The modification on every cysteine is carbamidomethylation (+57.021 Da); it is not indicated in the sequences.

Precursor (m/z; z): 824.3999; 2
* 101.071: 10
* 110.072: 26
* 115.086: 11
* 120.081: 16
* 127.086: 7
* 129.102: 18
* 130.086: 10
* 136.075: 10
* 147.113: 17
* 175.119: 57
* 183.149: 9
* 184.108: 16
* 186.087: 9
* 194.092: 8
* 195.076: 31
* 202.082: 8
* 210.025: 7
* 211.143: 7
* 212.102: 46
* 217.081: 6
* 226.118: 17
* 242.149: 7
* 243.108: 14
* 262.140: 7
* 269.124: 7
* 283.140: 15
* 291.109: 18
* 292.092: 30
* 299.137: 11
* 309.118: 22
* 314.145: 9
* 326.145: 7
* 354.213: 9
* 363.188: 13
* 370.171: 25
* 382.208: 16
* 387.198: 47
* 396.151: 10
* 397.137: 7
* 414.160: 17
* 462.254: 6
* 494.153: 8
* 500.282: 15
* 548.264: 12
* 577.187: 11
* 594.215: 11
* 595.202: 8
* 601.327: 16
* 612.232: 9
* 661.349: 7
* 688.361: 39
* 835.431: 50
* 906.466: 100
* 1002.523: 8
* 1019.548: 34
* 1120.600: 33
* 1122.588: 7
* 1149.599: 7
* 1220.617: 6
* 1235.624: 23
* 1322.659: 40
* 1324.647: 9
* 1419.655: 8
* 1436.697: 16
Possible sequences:
#1 NPNSDTIAFSTLPDR - 99%
Modifications: none | Formula: C70H110N20O26 | Mass error: -2.9 ppm | Matched intensity: 64% | Backbone bonds with an ion: 12 of 14
What each peak is:
* 101.071: 10 "n/a"
* 110.072: 26 "n/a"
* 115.086: 11 "n/a"
* 120.081: 16 "imm. F"
* 127.086: 7 "n/a"
* 129.102: 18 "n/a"
* 130.086: 10 "n/a"
* 136.075: 10 "n/a"
* 147.113: 17 "n/a"
* 175.119: 57 "y1"
* 183.149: 9 "int LP-CO"
* 184.108: 16 "a2"
* 186.087: 9 "n/a"
* 194.092: 8 "b2-H2O"
* 195.076: 31 "b2-NH3"
* 202.082: 8 "int NS"
* 210.025: 7 "n/a"
* 211.143: 7 "int LP"
* 212.102: 46 "b2"
* 217.081: 6 "int DT"
* 226.118: 17 "n/a"
* 242.149: 7 "n/a"
* 243.108: 14 "n/a"
* 262.140: 7 "n/a"
* 269.124: 7 "n/a"
* 283.140: 15 "n/a"
* 291.109: 18 "n/a"
* 292.092: 30 "n/a"
* 299.137: 11 "int PNS"
* 309.118: 22 "b3-NH3"
* 314.145: 9 "n/a"
* 326.145: 7 "b3"
* 354.213: 9 "n/a"
* 363.188: 13 "n/a"
* 370.171: 25 "y3-NH3"
* 382.208: 16 "n/a"
* 387.198: 47 "y3"
* 396.151: 10 "b4-NH3"
* 397.137: 7 "n/a"
* 414.160: 17 "int PNSD"
* 462.254: 6 "n/a"
* 494.153: 8 "n/a"
* 500.282: 15 "y4"
* 548.264: 12 "n/a"
* 577.187: 11 "n/a"
* 594.215: 11 "n/a"
* 595.202: 8 "n/a"
* 601.327: 16 "y5"
* 612.232: 9 "n/a"
* 661.349: 7 "n/a"
* 688.361: 39 "y6"
* 835.431: 50 "y7"
* 906.466: 100 "y8"
* 1002.523: 8 "y9-NH3"
* 1019.548: 34 "y9"
* 1120.600: 33 "y10"
* 1122.588: 7 "n/a"
* 1149.599: 7 "n/a"
* 1220.617: 6 "n/a"
* 1235.624: 23 "y11"
* 1322.659: 40 "y12"
* 1324.647: 9 "n/a"
* 1419.655: 8 "n/a"
* 1436.697: 16 "y13"

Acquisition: Sample origin: Phaeodactylum tricornutum. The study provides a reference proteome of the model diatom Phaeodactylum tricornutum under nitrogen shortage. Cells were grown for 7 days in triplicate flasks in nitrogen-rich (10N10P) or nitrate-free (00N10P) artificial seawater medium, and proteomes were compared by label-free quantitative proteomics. 20 µg protein stacked in NuPAGE gel, in-gel trypsin digestion, tip-based strong cation exchange into 4 fractions, C18 desalting; nanoLC (Reprosil C18, 140 min gradient) on Q Exactive HF, data-dependent MS/MS. Sample conditions: strain: Pt1 CCMP2561; material: cells; time: 7 days. Peptides were produced with trypsin as the protease. Instrument: Q Exactive HF; fragmentation: HCD.